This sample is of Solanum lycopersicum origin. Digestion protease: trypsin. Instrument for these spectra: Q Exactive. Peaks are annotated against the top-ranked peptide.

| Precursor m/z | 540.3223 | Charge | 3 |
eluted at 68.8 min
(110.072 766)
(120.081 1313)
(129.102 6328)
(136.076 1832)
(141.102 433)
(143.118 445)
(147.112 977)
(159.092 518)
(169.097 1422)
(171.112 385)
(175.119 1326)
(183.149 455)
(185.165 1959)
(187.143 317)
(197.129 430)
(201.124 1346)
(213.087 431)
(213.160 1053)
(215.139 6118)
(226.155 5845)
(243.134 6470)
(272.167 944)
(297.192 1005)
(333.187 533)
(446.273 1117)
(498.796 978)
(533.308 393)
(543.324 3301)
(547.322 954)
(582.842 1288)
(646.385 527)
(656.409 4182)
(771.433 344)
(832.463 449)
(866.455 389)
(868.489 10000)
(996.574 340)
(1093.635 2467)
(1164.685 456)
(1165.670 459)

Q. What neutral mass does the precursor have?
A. Take the m/z, subtract 1.00728, multiply what remains by 3, and you get 1617.945 Da.

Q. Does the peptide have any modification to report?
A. None to report.

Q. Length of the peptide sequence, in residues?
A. The peptide has 15 residues.

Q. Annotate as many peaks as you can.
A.
| m/z | ion |
|---|---|
| 175.12 | y1 +R |
| 333.19 | y3 +SA |
| 446.27 | y4 +L |
| 543.32 | y5 +P |
| 272.17 | y5++ |
| 656.41 | y6 +I |
| 771.43 | y7 +D |
| 868.49 | y8 +P |
| 996.57 | y9 +K |
| 498.80 | y9++ |
| 1093.64 | y10 +P |
| 547.32 | y10++ |
| 1164.69 | y11 +A |
| 582.84 | y11++ |
| 243.13 | b2 +IE |
| 215.14 | a2 |
| 141.10 | int(AP-CO) |
| 143.12 | int(VA-CO) |
| 169.10 | int(AP) |
| 171.11 | int(VA) |
| 185.17 | int(IV-CO) |
| 201.12 | int(LS) |
| 213.09 | int(PD) |
| 213.16 | int(IV) |
| 226.16 | int(PK) |
| 297.19 | int(APK) |

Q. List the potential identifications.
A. IEIVAPKPDIPLSAR
Confidence: high, 99%